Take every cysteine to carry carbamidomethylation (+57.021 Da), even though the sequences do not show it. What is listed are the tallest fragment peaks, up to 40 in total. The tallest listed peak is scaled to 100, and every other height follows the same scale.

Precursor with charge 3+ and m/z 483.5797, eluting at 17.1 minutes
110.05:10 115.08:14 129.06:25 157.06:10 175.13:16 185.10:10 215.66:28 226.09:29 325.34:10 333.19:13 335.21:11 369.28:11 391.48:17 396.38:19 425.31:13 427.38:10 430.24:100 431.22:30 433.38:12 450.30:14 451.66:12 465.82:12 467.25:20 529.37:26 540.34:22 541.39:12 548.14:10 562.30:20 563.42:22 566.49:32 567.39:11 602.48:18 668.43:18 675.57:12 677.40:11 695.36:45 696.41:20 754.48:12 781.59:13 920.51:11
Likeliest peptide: GGGHSAVEPQVPASR
Confidence: 99%
Mass error: +0.3 ppm | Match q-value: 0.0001 | From protein: Uncharacterized protein (TGME49_223780, S8GEN9) | Protein positions: 321-335 | Observed mass: 1447.717 Da
Fragment ions: H immonium 110.05, b2 115.08, y1 175.13, y4²⁺ 215.66, y3 333.19, y4 430.24, y4 M+1 431.22, y8-H2O²⁺ 433.38, b6 467.25, y5 529.37, b7 566.49, b7 M+1 567.39, b8 695.36, y7 754.48, b10 920.51

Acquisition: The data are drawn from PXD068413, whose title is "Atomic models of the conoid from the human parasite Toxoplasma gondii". Sample: Toxoplasma gondii. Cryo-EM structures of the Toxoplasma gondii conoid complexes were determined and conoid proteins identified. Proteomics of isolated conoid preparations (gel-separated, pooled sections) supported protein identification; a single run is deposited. Digestion: trypsin. MS instrument: Orbitrap Eclipse. Fragment tolerance: 0.5 m/z.